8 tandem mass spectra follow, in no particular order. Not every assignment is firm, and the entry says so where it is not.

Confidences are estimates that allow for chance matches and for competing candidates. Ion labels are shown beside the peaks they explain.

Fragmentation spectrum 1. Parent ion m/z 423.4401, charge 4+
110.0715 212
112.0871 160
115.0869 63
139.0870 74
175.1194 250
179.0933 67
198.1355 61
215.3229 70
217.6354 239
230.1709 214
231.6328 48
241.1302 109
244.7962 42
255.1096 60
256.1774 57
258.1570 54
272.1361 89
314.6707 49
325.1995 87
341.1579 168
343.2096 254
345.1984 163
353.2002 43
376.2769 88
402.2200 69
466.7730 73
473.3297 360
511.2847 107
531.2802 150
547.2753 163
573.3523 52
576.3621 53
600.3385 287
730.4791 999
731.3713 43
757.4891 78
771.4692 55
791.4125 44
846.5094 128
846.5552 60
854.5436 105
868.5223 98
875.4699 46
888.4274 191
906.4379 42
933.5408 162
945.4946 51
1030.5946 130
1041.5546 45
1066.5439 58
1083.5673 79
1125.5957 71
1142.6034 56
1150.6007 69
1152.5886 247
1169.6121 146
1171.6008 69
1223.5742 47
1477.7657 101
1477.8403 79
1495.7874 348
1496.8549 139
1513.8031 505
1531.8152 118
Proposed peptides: no peptide assigned

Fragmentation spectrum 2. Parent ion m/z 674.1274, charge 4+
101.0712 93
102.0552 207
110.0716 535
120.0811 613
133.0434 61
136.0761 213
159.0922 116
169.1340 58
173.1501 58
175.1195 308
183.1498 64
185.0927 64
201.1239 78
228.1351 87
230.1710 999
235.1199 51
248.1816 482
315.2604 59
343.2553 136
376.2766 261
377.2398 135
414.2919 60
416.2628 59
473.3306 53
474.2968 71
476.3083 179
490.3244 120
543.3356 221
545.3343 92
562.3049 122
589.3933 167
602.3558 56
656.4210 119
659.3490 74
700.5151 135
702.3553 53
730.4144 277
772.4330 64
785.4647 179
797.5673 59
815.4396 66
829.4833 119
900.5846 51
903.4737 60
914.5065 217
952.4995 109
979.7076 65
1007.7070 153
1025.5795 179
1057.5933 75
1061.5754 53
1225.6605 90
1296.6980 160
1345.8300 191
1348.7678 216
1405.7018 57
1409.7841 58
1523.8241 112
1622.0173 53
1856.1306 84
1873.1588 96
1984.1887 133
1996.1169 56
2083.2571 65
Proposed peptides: no confident match

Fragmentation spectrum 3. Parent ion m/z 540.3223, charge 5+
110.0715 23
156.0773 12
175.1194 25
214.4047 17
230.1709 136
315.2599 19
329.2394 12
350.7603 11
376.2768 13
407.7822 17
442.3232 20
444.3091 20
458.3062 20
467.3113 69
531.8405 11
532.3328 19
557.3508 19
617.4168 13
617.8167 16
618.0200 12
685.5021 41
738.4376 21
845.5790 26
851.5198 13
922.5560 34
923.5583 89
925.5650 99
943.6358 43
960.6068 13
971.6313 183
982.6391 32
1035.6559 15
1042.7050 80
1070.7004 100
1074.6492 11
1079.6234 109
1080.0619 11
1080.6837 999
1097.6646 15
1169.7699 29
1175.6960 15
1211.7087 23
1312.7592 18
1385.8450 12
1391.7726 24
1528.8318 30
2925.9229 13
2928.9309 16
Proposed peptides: unassigned

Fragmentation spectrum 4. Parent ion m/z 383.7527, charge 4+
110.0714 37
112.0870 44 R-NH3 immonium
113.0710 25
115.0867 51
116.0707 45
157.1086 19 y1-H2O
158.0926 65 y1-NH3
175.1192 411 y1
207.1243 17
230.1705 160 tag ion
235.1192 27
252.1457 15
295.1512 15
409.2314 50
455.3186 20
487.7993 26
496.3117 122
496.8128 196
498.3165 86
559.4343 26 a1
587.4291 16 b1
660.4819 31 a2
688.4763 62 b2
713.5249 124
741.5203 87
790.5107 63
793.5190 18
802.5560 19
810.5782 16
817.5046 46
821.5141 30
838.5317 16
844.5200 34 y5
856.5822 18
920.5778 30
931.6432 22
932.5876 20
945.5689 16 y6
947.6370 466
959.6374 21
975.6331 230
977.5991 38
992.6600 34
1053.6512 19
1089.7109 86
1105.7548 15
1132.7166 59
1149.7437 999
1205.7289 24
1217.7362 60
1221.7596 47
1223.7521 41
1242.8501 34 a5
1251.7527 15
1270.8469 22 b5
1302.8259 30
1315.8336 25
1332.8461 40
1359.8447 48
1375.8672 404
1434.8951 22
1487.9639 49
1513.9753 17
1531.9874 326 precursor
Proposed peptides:
1. (tmt)-K(tmt)TPQK(tmt)SR [0.70]

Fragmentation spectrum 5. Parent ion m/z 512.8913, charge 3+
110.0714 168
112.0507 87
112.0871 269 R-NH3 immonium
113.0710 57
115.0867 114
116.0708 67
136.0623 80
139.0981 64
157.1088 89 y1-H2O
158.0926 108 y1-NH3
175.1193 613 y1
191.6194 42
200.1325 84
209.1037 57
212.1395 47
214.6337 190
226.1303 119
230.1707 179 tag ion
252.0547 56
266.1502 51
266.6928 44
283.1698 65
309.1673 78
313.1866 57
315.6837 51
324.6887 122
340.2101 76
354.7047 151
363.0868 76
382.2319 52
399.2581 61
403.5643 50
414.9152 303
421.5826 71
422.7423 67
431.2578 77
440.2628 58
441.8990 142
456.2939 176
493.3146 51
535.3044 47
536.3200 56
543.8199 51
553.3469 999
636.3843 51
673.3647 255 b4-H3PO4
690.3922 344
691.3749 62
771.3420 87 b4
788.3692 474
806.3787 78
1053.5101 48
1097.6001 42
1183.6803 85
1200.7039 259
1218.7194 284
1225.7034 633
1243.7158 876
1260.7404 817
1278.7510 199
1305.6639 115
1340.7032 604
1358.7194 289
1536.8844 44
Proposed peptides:
1. (tmt)-MS(ph)RSAAAS(ph)GGPR [0.15]
2. (tmt)-MSRS(ph)AAAS(ph)GGPR [0.10]
Positional isomers that this scan does not fully resolve.

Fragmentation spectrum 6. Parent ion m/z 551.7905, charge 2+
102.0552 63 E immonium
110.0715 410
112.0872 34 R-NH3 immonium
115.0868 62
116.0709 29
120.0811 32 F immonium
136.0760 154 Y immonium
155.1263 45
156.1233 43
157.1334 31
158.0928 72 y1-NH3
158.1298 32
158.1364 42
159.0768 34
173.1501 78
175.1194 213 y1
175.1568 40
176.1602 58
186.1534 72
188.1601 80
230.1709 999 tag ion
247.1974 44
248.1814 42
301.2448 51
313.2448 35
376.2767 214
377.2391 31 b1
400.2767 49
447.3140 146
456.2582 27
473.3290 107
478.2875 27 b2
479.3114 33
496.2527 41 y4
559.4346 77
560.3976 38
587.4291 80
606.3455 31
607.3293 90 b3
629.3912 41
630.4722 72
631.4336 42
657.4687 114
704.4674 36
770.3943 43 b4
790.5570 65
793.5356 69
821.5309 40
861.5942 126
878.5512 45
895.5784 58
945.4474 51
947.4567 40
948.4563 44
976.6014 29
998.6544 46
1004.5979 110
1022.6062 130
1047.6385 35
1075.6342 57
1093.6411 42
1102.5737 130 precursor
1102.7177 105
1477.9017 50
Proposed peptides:
1. (tmt)-FTEYSAR [0.50]

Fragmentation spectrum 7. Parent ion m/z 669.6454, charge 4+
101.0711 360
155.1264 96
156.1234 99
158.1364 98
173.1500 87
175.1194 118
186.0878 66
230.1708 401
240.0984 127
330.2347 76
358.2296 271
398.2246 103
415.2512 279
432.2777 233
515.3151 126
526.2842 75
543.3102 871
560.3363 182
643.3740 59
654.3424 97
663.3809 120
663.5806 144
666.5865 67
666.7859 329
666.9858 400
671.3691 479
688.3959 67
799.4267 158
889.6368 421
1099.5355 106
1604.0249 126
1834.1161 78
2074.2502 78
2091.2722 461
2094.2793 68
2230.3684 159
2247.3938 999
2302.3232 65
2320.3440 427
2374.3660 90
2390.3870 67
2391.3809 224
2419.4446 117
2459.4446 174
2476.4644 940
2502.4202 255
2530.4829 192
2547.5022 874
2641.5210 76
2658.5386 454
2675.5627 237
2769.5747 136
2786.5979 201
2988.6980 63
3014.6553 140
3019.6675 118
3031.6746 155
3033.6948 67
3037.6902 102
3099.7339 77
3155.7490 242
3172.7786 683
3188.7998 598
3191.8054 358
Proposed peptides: no confident match

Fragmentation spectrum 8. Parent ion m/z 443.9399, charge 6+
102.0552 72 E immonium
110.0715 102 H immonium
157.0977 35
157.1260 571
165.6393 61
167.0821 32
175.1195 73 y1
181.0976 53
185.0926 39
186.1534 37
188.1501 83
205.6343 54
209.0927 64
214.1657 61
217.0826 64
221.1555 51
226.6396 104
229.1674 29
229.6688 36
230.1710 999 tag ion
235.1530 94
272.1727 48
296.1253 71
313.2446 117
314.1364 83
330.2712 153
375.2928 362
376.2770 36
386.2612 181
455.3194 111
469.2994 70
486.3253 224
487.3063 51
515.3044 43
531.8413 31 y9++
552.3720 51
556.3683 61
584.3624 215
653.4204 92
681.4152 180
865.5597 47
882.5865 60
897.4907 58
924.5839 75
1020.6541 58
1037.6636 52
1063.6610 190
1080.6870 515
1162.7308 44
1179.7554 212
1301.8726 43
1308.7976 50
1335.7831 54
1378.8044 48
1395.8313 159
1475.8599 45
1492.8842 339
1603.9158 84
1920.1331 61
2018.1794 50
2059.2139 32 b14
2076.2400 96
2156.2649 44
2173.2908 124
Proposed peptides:
1. (tmt)-EALTPQK(tmt)C(cam)IPHIIVRGLVR [0.35]

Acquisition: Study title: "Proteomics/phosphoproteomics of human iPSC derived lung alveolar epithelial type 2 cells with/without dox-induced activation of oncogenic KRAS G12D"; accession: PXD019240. The sample is from Homo sapiens. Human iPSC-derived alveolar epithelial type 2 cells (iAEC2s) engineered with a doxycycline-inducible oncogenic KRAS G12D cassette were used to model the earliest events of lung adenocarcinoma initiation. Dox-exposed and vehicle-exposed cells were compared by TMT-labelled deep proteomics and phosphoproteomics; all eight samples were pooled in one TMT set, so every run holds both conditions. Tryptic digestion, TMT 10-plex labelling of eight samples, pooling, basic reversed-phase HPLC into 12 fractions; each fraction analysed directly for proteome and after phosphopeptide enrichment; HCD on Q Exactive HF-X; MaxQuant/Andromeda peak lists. Digest: trypsin. Spectra were acquired on Q Exactive HF-X. Fragment m/z values are singly charged equivalents where a charge could be assigned, and as recorded otherwise.